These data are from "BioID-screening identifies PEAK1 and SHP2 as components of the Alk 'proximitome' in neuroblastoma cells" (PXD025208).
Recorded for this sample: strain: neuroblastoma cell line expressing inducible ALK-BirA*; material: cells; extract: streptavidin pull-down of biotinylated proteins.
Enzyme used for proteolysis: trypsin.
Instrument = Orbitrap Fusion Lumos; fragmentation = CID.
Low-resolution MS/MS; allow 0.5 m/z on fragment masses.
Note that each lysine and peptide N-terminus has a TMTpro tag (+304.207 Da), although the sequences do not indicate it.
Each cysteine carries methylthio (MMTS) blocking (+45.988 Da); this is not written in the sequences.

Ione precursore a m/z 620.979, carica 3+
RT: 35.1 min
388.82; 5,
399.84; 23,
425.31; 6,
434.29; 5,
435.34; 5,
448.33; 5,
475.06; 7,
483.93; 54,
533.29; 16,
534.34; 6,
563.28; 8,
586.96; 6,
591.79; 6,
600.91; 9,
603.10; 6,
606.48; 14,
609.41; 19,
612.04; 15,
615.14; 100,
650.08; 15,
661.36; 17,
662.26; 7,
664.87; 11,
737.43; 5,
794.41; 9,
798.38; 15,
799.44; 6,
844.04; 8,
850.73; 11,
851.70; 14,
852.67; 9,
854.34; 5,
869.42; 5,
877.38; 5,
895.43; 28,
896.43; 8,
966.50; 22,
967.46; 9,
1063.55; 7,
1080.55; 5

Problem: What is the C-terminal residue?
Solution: Arginine (R).

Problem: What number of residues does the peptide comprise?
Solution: 14 residues long.

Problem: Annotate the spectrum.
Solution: y(6)²⁺ = 399.84, b(1) = 434.29, y(8)²⁺ = 483.93, y(4) = 533.29, b(2) = 563.28, b(9)-H2O²⁺ = 591.79, b(9)²⁺ = 600.91, y(11)²⁺ = 606.48, precursor-H2O³⁺ = 615.14, y(12)²⁺ = 650.08, y(5) = 661.36, y(5) isotope = 662.26, b(10)²⁺ = 664.87, b(4) = 737.43, b(5) = 794.41, y(6) = 798.38, y(6) isotope = 799.44, b(13)²⁺ = 844.04, y(7) = 869.42, b(6)-H2O = 877.38, b(6) = 895.43, b(6) isotope = 896.43, y(8) = 966.50, y(8) isotope = 967.46, b(8) = 1063.55

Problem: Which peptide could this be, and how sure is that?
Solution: EESSGTPAHQMNLR (confidence 99%)

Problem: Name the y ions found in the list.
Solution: y4, y5, y6, y7, y8, y11 and y12.

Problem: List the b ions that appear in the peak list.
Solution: b1, b2, b4, b5, b6, b8, b9, b10 and b13.

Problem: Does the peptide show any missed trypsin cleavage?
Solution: Count: 0.